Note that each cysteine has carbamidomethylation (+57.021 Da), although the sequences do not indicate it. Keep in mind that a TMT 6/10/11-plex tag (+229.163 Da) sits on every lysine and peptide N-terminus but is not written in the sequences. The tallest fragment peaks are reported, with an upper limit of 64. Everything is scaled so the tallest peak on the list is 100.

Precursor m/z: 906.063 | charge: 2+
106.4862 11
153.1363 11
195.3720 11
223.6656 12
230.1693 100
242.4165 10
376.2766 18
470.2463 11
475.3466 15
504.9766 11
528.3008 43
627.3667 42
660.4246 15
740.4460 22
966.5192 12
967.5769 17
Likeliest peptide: PSNVLINALGQVK
How sure: near certain
Close rivals: nothing close
Chemical formula: C76[13C]8H145N19[15N]2O22
Calculated monoisotopic mass: 1810.1082 Da
Intensity explained: 75%
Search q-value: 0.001
Species: Homo sapiens
Observed mass: 1810.111 Da
Stretches of unproven order: P1-N3, I6-N7, A8-L9, G10-Q11
Peaks accounted for: 376.28 [y1], 475.35 [y2], 660.42 [y4], 528.30 [b3], 627.37 [b4], 740.45 [b5], 967.58 [b7], 230.17 [cleaved tag]

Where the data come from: Sample species: Homo sapiens. The sample: material: lysate mix of HEK293, K-562, HepG2 cells and placenta; method: kinobeads pull-down, TMT labelled. Peptides were produced with trypsin as the protease.